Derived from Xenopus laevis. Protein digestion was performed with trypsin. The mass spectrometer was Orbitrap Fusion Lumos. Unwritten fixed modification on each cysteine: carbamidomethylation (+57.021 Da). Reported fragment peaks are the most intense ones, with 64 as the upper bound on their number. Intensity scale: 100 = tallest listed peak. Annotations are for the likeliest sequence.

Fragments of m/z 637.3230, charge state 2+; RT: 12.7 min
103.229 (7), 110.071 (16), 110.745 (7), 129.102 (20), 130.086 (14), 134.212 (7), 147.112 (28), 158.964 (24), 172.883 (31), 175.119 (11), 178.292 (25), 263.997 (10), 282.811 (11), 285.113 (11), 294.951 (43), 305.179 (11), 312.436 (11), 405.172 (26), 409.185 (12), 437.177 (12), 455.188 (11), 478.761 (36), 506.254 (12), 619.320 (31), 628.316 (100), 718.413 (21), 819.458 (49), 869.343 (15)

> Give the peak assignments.
y1: 147.11
y3: 305.18
y5: 506.25
y7: 718.41
y8: 819.46
y9^2: 478.76
b4: 455.19
y1-H2O: 129.10
y1-NH3: 130.09
b4-H2O: 437.18
precursor-H2O^2: 628.32
H immonium: 110.07

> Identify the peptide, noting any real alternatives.
ESTHTVLNSSAK, probability 99%

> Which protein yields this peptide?
Replication timing regulatory factor 1 S homeolog (rif1.S, I6N3H5), residues 1634 to 1645.

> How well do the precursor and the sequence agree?
The m/z should be 637.3228 in theory, so the error is +0.4 ppm.